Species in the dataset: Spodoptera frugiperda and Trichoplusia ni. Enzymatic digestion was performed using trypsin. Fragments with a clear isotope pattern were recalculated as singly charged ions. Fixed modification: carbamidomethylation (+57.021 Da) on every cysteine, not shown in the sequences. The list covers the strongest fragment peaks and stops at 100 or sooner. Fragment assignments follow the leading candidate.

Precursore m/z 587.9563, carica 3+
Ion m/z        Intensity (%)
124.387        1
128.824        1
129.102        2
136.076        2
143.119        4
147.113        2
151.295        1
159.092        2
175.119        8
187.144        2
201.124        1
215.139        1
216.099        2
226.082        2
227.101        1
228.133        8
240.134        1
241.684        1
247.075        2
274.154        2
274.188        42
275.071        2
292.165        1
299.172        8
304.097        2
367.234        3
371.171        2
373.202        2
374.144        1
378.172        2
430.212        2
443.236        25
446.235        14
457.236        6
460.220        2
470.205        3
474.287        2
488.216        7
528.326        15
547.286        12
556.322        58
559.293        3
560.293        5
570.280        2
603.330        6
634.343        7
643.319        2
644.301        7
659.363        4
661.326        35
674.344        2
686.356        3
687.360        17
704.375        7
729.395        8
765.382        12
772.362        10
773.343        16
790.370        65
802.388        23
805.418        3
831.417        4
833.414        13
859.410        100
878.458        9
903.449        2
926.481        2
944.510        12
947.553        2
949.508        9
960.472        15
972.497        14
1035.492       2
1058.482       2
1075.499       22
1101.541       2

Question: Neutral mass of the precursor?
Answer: The expression (m/z − 1.00728) × 3 evaluates to 1760.847 Da.

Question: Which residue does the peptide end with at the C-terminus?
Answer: Arginine (R).

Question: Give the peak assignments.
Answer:
| m/z | ion |
|---|---|
| 175.119 | y(1) +R |
| 274.188 | y(2) +V |
| 446.235 | y(4) +GD |
| 547.286 | y(5) +T |
| 661.326 | y(6) +N |
| 790.370 | y(7) +E |
| 903.449 | y(8) +I |
| 960.472 | y(9) +G |
| 1075.499 | y(10) +D |
| 443.236 | b(4) |
| 556.322 | b(5) +I |
| 687.360 | b(6) +M |
| 802.388 | b(7) +D |
| 859.410 | b(8) +G |
| 430.212 | b(8)^2 |
| 972.497 | b(9) +I |
| 1101.541 | b(10) +E |
| 643.319 | y(6)-H2O |
| 644.301 | y(6)-NH3 |
| 772.362 | y(7)-H2O |
| 773.343 | y(7)-NH3 |
| 1058.482 | y(10)-NH3 |
| 528.326 | a(5) |
| 659.363 | a(6) |
| 831.417 | a(8) |
| 216.099 | internal NT |
| 228.133 | internal NI |
| 247.075 | internal MD |
| 299.172 | internal ANI |
| 304.097 | internal MDG |

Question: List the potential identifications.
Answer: RTANIMDGIENTGDVR (almost certain)